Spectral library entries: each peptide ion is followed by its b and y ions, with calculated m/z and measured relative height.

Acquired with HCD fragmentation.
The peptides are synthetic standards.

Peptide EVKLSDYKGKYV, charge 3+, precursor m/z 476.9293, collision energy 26
[118.086, 50] y1
[229.118, 20] b2
[281.150, 80] y2
[297.684, 50] y5^2+
[357.213, 20] b3
[379.216, 999] y6^2+
[466.266, 190] y4
[470.297, 30] b4
[480.245, 50] y8^2+
[536.787, 90] y9^2+
[574.819, 30] b10^2+
[594.361, 80] y5
[600.835, 210] y10^2+
[650.369, 10] y11^2+
[656.351, 230] b11^2+
[672.356, 180] b6
[757.424, 10] y6
[959.483, 20] y8
[1072.567, 10] y9

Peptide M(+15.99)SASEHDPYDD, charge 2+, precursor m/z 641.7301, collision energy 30
[134.045, 350] y1
[235.075, 809] b2
[249.072, 999] y2
[306.112, 260] b3
[387.640, 130] b7^2+
[509.188, 480] y4
[575.211, 390] b10^2+
[624.215, 130] y5
[659.245, 120] b6
[761.274, 160] y6
[774.272, 509] b7
[871.325, 150] b8
[977.348, 360] y8
[1034.388, 270] b9
[1048.385, 250] y9
[1135.417, 130] y10

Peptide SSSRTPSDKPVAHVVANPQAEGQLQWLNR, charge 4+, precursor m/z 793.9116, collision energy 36
[175.071, 40] b2
[175.119, 390] y1
[289.162, 410] y2
[402.246, 370] y3
[418.204, 110] b4
[450.897, 260] b13^3+
[473.733, 30] b9^2+
[483.920, 170] b14^3+
[516.943, 100] b15^3+
[519.252, 120] b5
[522.259, 50] b10^2+
[540.622, 120] b16^3+
[571.794, 30] b11^2+
[572.299, 50] y9^2+
[578.636, 200] b17^3+
[588.325, 719] y4
[607.312, 90] b12^2+
[607.817, 80] y10^2+
[610.987, 50] b18^3+
[653.673, 30] b19^3+
[654.010, 40] y17^3+
[675.842, 879] b13^2+
[677.352, 110] b20^3+
[677.689, 50] y18^3+
[716.384, 699] y5
[720.373, 70] y12^2+
[725.376, 739] b14^2+
[774.910, 330] b15^2+
[810.429, 360] b16^2+
[818.364, 919] b8
[829.468, 509] y6
[867.450, 999] b17^2+
[915.977, 40] b18^2+
[924.467, 50] b26^3+
[946.459, 170] b9
[957.526, 150] y7
[980.006, 100] b19^2+
[980.511, 110] y17^2+
[1014.548, 679] y8
[1016.030, 30] y18^2+
[1080.046, 30] b21^2+
[1142.580, 80] b11
[1143.591, 410] y9
[1172.586, 20] b23^2+
[1213.617, 90] b12
[1214.628, 579] y10
[1342.686, 40] y11
[1439.739, 40] y12
[1449.745, 30] b14
[1619.850, 20] b16
[1733.893, 20] b17

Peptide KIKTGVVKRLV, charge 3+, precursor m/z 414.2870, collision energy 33
[118.086, 57] y1
[231.170, 29] y2
[242.186, 314] b2
[258.187, 143] y4^2+
[307.721, 457] y5^2+
[314.213, 29] b6^2+
[357.255, 57] y6^2+
[385.766, 143] y7^2+
[387.271, 257] y3
[427.795, 57] b8^2+
[436.290, 400] y8^2+
[471.329, 114] b4
[500.337, 999] y9^2+
[515.366, 770] y4
[556.879, 571] y10^2+
[562.387, 57] b10^2+
[614.435, 514] y5
[627.419, 57] b6
[713.503, 57] y6
[770.525, 228] y7
[871.572, 457] y8

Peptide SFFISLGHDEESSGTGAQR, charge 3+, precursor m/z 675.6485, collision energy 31
[175.119, 250] y1
[235.108, 999] b2
[303.178, 39] y2
[382.176, 657] b3
[431.236, 79] y4
[495.260, 79] b4
[532.284, 53] y5
[637.274, 105] y12^2+
[665.785, 131] y13^2+
[676.337, 999] y7
[722.327, 79] y14^2+
[763.369, 145] y8
[765.843, 289] y15^2+
[822.385, 197] y16^2+
[892.412, 79] y9
[895.919, 263] y17^2+
[1004.484, 79] b9
[1021.454, 79] y10
[1133.526, 39] b10
[1136.481, 118] y11
[1262.569, 66] b11
[1330.562, 53] y13

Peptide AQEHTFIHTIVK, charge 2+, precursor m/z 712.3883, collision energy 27
[147.113, 220] y1
[200.103, 350] b2
[246.181, 470] y2
[329.146, 130] b3
[359.265, 160] y3
[460.313, 220] y4
[466.204, 290] b4
[482.735, 150] b8^2+
[533.259, 719] b9^2+
[548.319, 480] y9^2+
[567.252, 220] b5
[589.801, 649] b10^2+
[597.372, 280] y5
[612.840, 470] y10^2+
[639.336, 999] b11^2+
[676.870, 110] y11^2+
[710.456, 170] y6
[714.321, 140] b6
[827.405, 260] b7
[857.524, 330] y7
[958.572, 519] y8
[964.464, 170] b8
[1065.511, 140] b9
[1095.631, 290] y9
[1178.595, 240] b10
[1224.674, 280] y10
[1277.664, 130] b11

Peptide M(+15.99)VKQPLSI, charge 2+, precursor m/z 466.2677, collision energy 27
[132.102, 490] y1
[219.134, 999] y2
[247.111, 130] b2
[252.136, 40] b4^2+
[300.662, 490] b5^2+
[357.204, 80] b6^2+
[375.206, 100] b3
[400.720, 260] b7^2+
[429.271, 130] y4
[503.265, 899] b4
[600.317, 80] b5
[685.424, 240] y6
[713.401, 460] b6
[800.433, 190] b7